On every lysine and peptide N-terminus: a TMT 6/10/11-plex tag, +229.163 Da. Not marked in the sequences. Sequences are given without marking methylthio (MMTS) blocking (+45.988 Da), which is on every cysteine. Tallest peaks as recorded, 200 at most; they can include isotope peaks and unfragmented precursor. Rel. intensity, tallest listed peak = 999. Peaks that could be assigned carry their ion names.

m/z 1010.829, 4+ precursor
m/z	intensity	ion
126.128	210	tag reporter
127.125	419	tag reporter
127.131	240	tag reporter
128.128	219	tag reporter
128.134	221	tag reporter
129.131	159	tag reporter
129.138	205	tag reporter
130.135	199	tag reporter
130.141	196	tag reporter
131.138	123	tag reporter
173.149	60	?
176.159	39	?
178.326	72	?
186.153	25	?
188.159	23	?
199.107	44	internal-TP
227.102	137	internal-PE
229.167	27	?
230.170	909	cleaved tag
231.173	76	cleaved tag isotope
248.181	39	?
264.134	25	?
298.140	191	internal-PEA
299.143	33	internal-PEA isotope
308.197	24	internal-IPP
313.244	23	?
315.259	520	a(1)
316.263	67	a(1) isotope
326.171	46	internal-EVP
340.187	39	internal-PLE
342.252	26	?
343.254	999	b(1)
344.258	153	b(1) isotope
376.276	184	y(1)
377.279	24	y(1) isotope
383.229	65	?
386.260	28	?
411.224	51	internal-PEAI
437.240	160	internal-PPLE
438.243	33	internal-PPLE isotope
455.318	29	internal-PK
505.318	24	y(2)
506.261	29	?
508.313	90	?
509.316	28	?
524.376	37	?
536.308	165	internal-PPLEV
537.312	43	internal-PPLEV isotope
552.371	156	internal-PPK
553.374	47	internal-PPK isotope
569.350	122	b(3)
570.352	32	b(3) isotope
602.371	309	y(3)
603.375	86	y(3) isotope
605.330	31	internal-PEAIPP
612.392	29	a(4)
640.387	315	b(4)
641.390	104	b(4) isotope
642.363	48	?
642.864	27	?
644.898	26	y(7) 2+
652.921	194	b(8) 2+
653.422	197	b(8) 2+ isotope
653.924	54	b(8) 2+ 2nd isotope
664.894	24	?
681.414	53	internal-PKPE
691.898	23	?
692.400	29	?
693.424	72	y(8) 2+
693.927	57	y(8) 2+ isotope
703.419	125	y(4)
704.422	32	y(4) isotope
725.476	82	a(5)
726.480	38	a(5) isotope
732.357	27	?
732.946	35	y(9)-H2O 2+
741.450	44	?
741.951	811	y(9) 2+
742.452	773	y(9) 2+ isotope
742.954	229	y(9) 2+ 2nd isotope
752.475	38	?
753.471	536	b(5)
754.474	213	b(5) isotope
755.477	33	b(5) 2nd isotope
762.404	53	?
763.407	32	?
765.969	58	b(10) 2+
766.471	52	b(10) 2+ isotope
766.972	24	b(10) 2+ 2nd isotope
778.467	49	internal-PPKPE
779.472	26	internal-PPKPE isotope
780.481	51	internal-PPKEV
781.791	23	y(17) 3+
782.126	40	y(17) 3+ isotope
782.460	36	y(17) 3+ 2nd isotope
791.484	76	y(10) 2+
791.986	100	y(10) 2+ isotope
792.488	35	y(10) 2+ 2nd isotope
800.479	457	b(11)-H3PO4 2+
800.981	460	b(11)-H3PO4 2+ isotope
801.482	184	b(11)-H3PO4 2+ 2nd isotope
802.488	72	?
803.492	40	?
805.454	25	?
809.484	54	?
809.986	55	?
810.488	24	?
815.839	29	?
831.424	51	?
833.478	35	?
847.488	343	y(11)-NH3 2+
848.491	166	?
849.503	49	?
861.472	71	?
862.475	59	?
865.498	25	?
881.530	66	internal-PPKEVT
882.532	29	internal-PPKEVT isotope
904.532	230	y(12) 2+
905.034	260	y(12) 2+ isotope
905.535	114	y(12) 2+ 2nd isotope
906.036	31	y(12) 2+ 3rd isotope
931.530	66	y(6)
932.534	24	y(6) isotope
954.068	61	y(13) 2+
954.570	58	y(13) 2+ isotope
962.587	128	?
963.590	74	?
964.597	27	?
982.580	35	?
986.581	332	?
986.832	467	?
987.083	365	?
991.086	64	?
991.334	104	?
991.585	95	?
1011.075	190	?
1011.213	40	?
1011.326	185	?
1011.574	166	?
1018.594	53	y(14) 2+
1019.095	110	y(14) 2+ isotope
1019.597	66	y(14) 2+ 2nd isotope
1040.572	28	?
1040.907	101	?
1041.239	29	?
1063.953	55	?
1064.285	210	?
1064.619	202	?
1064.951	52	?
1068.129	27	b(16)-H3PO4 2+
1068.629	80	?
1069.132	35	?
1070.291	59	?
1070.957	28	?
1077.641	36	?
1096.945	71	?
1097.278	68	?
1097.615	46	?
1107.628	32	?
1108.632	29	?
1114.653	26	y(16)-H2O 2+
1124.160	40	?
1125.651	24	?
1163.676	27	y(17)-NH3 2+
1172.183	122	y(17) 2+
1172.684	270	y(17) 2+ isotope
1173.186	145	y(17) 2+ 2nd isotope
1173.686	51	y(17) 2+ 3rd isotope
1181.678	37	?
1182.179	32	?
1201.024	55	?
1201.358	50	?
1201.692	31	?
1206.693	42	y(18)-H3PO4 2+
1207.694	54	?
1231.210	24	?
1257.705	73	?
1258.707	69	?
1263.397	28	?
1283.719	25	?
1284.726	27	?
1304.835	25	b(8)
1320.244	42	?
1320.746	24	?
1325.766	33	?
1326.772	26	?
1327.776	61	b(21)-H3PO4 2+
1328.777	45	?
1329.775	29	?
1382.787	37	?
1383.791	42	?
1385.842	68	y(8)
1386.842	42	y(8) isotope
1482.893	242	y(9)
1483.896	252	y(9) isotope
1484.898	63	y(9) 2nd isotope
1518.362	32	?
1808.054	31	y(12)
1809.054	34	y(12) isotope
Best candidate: IPEAIPPKPES(+79.97)PPLEVPEVPPKEVTPEK
Match probability: 99%
Not ruled out: nothing close
PTMs: phosphorylation on S11
Monoisotopic mass: 4039.2710 Da
Intensity explained: 72%
Protein: Titin (Ttn, A2ASS6)
Residues: 11856-11883
Neutral mass: 4039.287 Da

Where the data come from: In terms of species, the sample is from Mus musculus. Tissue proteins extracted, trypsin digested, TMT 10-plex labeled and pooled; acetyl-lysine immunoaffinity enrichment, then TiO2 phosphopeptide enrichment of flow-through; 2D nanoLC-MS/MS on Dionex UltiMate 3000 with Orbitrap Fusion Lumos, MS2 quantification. Sample conditions: strain: C57BL/6J; material: quadriceps muscle; extract: TiO2 phosphopeptide enrichment (acetyl-lysine flow-through); sex: male; mixed groups: young, aged, aged + Corylin, pooled reference. Proteolysis: trypsin. The experiment used Orbitrap Fusion Lumos as its mass spectrometer.